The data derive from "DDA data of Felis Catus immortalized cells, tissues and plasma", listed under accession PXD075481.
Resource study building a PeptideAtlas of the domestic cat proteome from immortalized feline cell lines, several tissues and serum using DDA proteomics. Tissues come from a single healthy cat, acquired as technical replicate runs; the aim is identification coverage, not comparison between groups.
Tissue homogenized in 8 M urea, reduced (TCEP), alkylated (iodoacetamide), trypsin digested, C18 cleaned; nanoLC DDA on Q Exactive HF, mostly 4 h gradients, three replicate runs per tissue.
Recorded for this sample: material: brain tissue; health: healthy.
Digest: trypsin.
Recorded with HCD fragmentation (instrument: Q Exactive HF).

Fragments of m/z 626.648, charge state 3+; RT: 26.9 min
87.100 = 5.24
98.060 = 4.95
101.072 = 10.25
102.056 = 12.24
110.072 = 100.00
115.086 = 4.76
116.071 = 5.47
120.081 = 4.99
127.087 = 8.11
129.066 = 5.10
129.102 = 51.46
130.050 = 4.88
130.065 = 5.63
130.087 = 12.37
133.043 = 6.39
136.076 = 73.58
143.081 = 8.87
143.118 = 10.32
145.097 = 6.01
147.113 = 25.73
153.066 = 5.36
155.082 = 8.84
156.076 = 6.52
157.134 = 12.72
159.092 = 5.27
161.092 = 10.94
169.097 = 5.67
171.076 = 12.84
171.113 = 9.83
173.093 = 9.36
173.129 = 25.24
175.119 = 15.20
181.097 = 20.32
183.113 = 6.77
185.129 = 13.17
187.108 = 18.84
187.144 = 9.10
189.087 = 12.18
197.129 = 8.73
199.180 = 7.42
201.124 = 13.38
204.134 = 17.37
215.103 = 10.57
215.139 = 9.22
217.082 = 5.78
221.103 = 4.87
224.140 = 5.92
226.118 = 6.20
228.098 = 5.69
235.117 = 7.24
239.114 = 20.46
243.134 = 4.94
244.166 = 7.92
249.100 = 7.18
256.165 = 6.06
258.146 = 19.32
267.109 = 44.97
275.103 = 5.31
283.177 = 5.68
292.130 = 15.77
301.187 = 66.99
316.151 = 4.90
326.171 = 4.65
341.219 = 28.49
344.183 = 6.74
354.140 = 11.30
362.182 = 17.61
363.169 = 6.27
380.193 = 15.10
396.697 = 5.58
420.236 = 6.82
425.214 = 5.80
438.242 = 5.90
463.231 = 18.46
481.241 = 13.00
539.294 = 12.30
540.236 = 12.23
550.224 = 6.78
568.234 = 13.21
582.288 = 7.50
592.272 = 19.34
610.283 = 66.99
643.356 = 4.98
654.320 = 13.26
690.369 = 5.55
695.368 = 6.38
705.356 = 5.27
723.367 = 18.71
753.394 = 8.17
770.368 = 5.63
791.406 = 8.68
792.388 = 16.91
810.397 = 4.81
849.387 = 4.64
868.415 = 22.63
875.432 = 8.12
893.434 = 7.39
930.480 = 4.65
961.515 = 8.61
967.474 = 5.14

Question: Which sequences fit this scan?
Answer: HELTEISTVDVDTHPGK (0.99)

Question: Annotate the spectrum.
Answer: {"102.056": "imm(E)", "110.072": "imm(H)", "127.087": "int(PG-CO)", "129.102": "y1-H2O", "130.087": "y1-NH3", "147.113": "y1", "155.082": "int(PG)", "161.092": "int(ST-CO)", "171.076": "int(ST-H2O)", "173.129": "int(IS-CO)", "183.113": "int(IS-H2O)", "187.108": "y2-NH3", "187.144": "int(LT-CO)", "189.087": "int(ST)", "197.129": "int(LT-H2O)", "201.124": "int(IS)", "204.134": "y2", "215.103": "int(VD)", "215.139": "int(LT)", "217.082": "int(DT)", "235.117": "int(HP)", "239.114": "a2", "243.134": "int(EL)", "249.100": "b2-H2O", "267.109": "b2", "283.177": "y3-H2O", "301.187": "y3", "316.151": "int(TVD)", "326.171": "int(ELT-H2O)", "344.183": "int(ELT)", "354.140": "int(DTH)", "380.193": "b3", "396.697": "b7-H2O²⁺", "420.236": "y4-H2O", "438.242": "y4", "463.231": "b4-H2O", "481.241": "b4", "539.294": "y5", "582.288": "a5", "592.272": "b5-H2O", "610.283": "b5", "654.320": "y6", "695.368": "a6", "705.356": "b6-H2O", "723.367": "b6", "753.394": "y7", "792.388": "b7-H2O", "810.397": "b7", "868.415": "y8", "893.434": "b8-H2O"}

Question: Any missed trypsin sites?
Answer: Zero missed sites.

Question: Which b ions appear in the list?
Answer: b2, b3, b4, b5, b6 and b7.

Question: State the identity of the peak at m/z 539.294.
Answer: Ion: y5. m/z: 539.294. Corresponds to the last 5 residues (THPGK), charge 1+.